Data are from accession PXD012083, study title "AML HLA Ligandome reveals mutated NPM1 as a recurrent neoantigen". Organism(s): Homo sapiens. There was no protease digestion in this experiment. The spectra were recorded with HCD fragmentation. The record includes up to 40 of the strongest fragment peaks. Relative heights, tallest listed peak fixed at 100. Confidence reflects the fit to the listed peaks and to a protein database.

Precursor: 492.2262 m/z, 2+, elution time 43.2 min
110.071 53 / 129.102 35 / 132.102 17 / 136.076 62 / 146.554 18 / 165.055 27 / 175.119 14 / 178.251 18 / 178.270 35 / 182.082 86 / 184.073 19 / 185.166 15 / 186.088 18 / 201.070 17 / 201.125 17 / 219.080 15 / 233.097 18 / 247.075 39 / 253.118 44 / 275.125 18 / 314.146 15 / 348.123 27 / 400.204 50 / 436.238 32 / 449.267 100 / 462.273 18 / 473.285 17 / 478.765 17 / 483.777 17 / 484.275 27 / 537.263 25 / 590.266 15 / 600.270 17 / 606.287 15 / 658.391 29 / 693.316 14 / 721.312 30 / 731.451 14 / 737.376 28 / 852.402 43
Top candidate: MDTVHHML
Confidence: firm
Mods: none; Elemental formula: C41H66N12O12S2; Intensity explained: 30%; Cleavages seen: 7 of 7; Protein's organism: Homo sapiens; Neutral mass: 982.438 Da
Matched peaks:
immonium H	110.071
y3	400.204
y7	852.402
b2	247.075
b6	721.312
y6	737.376
b3	348.123
y4	537.263
y1	132.102
a2	219.080
a6	693.316